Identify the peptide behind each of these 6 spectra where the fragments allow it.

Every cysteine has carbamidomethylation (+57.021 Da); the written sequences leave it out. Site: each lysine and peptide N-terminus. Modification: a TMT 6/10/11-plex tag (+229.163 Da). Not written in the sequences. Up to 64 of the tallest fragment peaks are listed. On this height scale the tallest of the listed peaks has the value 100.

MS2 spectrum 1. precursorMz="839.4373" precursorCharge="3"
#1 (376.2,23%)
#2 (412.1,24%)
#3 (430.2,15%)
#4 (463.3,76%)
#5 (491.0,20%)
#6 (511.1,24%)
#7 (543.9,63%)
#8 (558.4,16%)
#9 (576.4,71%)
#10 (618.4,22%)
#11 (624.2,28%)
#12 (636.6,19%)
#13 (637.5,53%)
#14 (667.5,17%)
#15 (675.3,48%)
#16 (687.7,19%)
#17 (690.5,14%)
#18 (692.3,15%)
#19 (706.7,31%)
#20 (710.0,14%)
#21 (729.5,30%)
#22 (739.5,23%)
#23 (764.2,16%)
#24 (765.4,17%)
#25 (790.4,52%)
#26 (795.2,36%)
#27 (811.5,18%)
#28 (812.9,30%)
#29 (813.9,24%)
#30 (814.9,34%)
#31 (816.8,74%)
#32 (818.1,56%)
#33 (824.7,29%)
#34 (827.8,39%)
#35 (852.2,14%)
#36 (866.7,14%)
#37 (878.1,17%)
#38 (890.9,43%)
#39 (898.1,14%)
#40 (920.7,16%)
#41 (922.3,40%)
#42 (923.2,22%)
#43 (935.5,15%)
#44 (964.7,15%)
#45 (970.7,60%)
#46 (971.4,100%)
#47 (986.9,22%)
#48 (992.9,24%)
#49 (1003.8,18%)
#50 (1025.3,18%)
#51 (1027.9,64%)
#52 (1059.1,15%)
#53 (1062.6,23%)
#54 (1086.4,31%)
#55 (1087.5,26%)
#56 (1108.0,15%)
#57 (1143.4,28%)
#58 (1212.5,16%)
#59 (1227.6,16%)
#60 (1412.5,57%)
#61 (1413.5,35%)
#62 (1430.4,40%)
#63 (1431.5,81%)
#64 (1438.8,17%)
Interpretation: NS[Phospho]LFGSVETWPWQVLSK
Match probability: 85%
Close rivals: NSLFGS[Phospho]VETWPWQVLSK - 15%
Molecular formula: C109[13C]8H177N24[15N]2O33P
Assigned peaks under the best match: 376.2 y(1)+, 463.3 y(2)+, 511.1 b(2)+, 543.9 y(7)++, 576.4 y(3)+, 624.2 b(3)+, 636.6 y(8)++, 675.3 y(4)+, 687.7 y(9)++, 706.7 b(10)-H2O++, 764.2 b(11)++, 970.7 b(14)++, 1003.8 y(15)++, 1027.9 b(15)++, 1086.4 y(7)+, 1087.5 y(7)+ M+1, 1143.4 b(8)+, 1430.4 b(10)+

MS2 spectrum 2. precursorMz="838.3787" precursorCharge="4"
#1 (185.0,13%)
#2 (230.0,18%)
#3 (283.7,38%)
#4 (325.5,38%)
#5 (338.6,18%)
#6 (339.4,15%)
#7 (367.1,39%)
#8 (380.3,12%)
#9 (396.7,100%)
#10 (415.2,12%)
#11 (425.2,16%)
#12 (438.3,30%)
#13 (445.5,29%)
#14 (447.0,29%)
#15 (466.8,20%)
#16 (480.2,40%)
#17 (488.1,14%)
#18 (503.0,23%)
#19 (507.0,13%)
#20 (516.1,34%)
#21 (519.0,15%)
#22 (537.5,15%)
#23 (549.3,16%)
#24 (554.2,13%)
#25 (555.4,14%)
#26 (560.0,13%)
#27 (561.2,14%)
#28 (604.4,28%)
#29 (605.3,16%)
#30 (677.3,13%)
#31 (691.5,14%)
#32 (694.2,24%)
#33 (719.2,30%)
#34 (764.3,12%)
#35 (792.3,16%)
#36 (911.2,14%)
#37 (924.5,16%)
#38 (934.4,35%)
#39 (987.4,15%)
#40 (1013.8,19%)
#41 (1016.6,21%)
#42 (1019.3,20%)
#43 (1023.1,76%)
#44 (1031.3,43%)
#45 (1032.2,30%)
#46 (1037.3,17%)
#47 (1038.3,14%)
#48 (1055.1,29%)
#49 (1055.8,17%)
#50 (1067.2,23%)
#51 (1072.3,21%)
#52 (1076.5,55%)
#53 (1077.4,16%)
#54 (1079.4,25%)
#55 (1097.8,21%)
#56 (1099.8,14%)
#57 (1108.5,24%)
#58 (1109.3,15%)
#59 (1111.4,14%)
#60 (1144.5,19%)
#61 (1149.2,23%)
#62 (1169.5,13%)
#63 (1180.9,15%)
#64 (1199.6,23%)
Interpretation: HLS[Phospho]QDTGSPSGM[Oxidation]RPWEDLPSQDTGSPSR
Match probability: 50%
Close rivals: HLSQDTGS[Phospho]PSGM[Oxidation]RPWEDLPSQDTGSPSR - 35%; HLSQDTGSPS[Phospho]GM[Oxidation]RPWEDLPSQDTGSPSR - 10%
Assigned peaks under the best match: 367.1 b(1)+, 396.7 b(5)-H3PO4++, 480.2 b(2)+, 503.0 y(5)+, 549.3 b(3)-H3PO4+, 604.4 y(6)+, 677.3 b(4)-H3PO4+, 719.2 y(7)+, 792.3 b(5)-H3PO4+, 934.4 y(9)+, 1016.6 y(18)++, 1031.3 y(10)+, 1032.2 y(10)+ M+1, 1037.3 b(8)-H3PO4+ or b(16)-H2O++, 1055.1 b(17)-H3PO4++, 1108.5 y(20)++, 1111.4 b(18)-H3PO4++, 1144.5 y(11)+, 1180.9 y(22)++

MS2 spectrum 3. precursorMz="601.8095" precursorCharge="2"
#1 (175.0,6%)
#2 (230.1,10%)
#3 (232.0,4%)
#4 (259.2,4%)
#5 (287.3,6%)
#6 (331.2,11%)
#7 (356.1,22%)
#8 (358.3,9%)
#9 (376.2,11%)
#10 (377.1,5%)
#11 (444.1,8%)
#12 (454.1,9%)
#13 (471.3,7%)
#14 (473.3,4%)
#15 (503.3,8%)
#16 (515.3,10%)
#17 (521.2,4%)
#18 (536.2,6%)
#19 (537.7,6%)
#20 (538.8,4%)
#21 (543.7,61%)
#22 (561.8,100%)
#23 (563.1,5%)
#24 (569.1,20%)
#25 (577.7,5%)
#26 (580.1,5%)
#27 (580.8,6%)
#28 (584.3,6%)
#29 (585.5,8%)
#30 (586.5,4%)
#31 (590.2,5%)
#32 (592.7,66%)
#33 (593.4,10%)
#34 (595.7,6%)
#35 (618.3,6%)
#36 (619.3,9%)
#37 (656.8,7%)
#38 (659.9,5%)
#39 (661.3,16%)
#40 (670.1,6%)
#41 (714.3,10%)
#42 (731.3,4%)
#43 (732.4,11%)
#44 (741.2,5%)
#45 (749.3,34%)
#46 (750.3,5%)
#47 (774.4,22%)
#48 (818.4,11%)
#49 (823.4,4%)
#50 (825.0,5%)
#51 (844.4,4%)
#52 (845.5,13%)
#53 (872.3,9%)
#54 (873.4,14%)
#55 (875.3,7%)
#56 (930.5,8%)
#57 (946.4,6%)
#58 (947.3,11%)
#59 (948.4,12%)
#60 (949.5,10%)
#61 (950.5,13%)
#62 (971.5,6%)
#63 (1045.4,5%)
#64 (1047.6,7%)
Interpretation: GS[Phospho]FSALVGR
Match probability: 98%
Molecular formula: C47[13C]4H85N13[15N]O17P
Assigned peaks: 175.0 y(1)+, 232.0 y(2)+, 259.2 a(1)+, 287.3 b(1)+, 331.2 y(3)+, 356.1 b(2)-H3PO4+, 444.1 y(4)+, 454.1 b(2)+, 503.3 b(3)-H3PO4+, 515.3 y(5)+, 590.2 b(4)-H3PO4+, 592.7 p-H2O++, 661.3 b(5)-H3PO4+, 670.1 b(4)-H2O+, 732.4 y(7)-NH3+, 741.2 b(5)-H2O+, 749.3 y(7)+, 750.3 y(7)+ M+1, 774.4 b(6)-H3PO4+, 818.4 y(8)-H3PO4+, 844.4 a(6)+, 872.3 b(6)+, 873.4 b(7)-H3PO4+, 930.5 b(8)-H3PO4+, 971.5 b(7)+

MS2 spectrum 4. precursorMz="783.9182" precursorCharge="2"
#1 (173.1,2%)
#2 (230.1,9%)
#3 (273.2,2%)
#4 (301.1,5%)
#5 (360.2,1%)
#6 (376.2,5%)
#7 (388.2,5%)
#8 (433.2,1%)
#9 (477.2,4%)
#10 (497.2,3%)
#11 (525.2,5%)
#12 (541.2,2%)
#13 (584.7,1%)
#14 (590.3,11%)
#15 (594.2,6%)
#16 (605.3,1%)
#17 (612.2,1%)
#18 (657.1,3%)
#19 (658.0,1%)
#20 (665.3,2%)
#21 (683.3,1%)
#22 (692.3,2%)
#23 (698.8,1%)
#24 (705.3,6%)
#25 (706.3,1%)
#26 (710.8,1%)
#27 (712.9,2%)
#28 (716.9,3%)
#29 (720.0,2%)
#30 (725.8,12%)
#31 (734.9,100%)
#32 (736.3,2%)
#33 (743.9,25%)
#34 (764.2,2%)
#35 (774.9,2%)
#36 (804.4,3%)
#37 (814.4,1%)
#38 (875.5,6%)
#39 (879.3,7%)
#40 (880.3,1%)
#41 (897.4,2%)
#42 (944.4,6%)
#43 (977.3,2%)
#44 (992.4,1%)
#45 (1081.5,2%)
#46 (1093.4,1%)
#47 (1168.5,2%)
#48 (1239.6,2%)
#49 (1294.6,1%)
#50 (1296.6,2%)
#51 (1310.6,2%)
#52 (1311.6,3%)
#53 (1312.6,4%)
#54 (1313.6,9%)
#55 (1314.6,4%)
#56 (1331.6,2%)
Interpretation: ASHS[Phospho]AVDITK
Match probability: 99%
Molecular formula: C59[13C]8H114N15[15N]2O23P
Assigned peaks: 273.2 a(1)+, 301.1 b(1)+, 376.2 y(1)+, 388.2 b(2)+, 477.2 y(2)+, 497.2 a(3)+, 525.2 b(3)+, 590.3 y(3)+, 594.2 b(4)-H3PO4+, 665.3 b(5)-H3PO4+, 692.3 b(4)+, 705.3 y(4)+, 706.3 y(4)+ M+1, 734.9 p-H3PO4++, 774.9 p-H2O++, 804.4 y(5)+, 875.5 y(6)+, 879.3 b(7)-H3PO4+, 880.3 b(7)-H3PO4+ M+1, 944.4 y(7)-H3PO4+, 977.3 b(7)+, 992.4 b(8)-H3PO4+, 1081.5 y(8)-H3PO4+, 1093.4 b(9)-H3PO4+, 1168.5 y(9)-H3PO4+

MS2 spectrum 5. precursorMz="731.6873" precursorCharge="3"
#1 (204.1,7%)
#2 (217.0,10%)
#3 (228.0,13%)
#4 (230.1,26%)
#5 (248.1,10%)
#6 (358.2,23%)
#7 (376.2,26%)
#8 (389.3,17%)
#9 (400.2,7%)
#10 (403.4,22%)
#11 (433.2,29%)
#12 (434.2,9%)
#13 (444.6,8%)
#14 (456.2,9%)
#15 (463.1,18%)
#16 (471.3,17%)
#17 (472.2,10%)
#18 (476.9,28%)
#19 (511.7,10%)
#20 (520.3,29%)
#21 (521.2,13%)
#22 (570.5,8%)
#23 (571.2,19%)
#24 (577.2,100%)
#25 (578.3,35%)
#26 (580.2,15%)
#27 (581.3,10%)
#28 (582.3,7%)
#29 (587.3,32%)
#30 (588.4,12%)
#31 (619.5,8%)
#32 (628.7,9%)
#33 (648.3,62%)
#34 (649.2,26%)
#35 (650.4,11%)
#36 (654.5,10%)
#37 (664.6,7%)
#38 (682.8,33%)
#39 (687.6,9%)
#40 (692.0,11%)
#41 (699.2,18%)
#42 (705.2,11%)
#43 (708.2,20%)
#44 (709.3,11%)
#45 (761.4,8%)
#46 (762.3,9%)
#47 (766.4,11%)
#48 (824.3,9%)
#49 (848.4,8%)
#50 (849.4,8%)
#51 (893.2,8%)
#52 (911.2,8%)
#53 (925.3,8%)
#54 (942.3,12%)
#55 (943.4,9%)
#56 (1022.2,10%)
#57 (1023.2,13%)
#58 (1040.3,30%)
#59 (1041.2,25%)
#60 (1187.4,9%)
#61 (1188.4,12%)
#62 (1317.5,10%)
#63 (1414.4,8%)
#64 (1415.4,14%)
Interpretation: QPS[Phospho]SDSEFSASLAGSGK
Match probability: 60%
Close rivals: QPSS[Phospho]DSEFSASLAGSGK - 40%
Assigned peaks under the best match: 358.2 b(1)+, 376.2 y(1)+, 433.2 y(2)+, 434.2 y(2)+ M+1, 520.3 y(3)+, 521.2 y(3)+ M+1, 577.2 y(4)+ or y(10)++, 628.7 b(9)-H2O++, 648.3 y(5)+, 649.2 y(5)+ M+1, 699.2 p-H3PO4+++, 761.4 y(6)+, 824.3 b(5)+, 848.4 y(7)+, 893.2 b(6)-H2O+, 942.3 b(7)-H3PO4+, 943.4 b(7)-H3PO4+ M+1, 1040.3 b(7)+, 1041.2 b(7)+ M+1, 1187.4 b(8)+

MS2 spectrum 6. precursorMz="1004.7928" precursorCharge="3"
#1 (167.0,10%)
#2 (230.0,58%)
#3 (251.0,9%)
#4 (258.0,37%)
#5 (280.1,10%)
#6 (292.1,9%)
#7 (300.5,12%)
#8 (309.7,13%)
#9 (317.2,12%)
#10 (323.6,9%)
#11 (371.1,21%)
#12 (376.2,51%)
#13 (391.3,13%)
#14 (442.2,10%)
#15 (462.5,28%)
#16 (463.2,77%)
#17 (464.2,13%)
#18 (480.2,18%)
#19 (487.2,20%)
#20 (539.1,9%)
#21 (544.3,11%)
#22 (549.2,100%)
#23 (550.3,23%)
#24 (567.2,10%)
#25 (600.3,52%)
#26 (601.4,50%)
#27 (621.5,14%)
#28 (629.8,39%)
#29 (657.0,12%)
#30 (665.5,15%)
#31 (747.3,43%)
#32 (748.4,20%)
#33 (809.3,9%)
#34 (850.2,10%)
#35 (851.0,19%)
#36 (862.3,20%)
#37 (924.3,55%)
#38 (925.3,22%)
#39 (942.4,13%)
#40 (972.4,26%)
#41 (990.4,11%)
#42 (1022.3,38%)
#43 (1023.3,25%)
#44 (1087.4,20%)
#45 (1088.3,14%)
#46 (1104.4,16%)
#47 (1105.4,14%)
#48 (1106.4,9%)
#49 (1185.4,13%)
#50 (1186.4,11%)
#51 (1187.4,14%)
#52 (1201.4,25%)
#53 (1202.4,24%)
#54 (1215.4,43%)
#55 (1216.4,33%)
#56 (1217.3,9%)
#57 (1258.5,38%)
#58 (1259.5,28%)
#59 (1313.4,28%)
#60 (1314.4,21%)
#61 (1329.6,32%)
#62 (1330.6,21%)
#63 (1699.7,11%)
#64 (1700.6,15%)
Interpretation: SYS[Phospho]PYDYQPCLAGPNQDFHSK
Match probability: 99%
Molecular formula: C126[13C]8H193N30[15N]2O43PS
Assigned peaks: 300.5 y(3)++, 317.2 b(1)+, 376.2 y(1)+, 463.2 y(2)+, 464.2 y(2)+ M+1, 480.2 b(2)+, 549.2 b(3)-H3PO4+, 550.3 b(3)-H3PO4+ M+1, 567.2 y(13)+++, 600.3 y(3)+, 629.8 y(9)++, 665.5 y(10)++, 747.3 y(4)+, 748.4 y(4)+ M+1, 809.3 b(5)-H3PO4+, 850.2 y(13)++, 862.3 y(5)+, 924.3 b(6)-H3PO4+, 925.3 b(6)-H3PO4+ M+1, 990.4 y(6)+, 1022.3 b(6)+, 1023.3 b(6)+ M+1, 1087.4 b(7)-H3PO4+, 1088.3 b(7)-H3PO4+ M+1, 1104.4 y(7)+, 1185.4 b(7)+, 1186.4 b(7)+ M+1, 1201.4 y(8)+, 1215.4 b(8)-H3PO4+, 1216.4 b(8)-H3PO4+ M+1, 1258.5 y(9)+, 1259.5 y(9)+ M+1, 1313.4 b(8)+, 1314.4 b(8)+ M+1, 1329.6 y(10)+, 1330.6 y(10)+ M+1, 1699.7 y(13)+

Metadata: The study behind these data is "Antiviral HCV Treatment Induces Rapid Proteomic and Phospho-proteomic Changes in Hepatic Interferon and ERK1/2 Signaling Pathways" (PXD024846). Sample from Homo sapiens. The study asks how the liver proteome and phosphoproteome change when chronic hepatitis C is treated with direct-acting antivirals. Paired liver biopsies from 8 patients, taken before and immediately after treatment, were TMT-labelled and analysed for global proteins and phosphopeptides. Source instrument: Orbitrap Fusion. Fragment m/z values are accurate only to about 0.5.